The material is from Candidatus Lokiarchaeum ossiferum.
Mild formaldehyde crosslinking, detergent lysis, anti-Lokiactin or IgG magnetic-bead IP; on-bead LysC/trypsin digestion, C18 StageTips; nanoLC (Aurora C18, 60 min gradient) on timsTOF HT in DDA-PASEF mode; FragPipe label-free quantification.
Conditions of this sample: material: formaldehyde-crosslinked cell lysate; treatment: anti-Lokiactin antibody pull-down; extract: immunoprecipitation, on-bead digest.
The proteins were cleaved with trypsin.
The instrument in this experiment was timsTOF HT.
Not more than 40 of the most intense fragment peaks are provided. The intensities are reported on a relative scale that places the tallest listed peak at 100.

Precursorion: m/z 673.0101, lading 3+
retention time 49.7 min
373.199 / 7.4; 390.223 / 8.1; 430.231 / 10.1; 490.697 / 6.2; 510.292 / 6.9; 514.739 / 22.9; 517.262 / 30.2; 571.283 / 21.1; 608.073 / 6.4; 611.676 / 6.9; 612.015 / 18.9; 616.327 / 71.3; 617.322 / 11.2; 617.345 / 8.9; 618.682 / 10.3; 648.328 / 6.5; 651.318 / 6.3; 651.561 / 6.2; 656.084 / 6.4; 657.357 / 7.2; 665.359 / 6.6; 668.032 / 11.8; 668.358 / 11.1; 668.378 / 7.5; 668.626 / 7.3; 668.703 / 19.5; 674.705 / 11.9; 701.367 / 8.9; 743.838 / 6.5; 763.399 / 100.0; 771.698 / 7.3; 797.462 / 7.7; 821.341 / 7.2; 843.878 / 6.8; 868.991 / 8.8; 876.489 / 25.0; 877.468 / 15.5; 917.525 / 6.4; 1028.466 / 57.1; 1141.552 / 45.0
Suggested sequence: IVHDIYDGDIIFVSPEGK (prob. 0.90)
PTMs: none
Molecular formula: C93H141N21O29
Theoretical neutral mass: 2016.0204 Da
Error: -5.9 ppm
Share of listed intensity explained: 61%
Bonds covered: 6 of 17
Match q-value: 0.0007
Taxon: Candidatus Lokiarchaeum
Precursor neutral mass: 2016.008 Da
Annotation: 373.199 = y7-H2O++; 430.231 = y4; 514.739 = b9++; 517.262 = y5; 571.283 = b10++; 616.327 = y6; 701.367 = b12++; 763.399 = y7; 876.489 = y8; 1028.466 = b9; 1141.552 = b10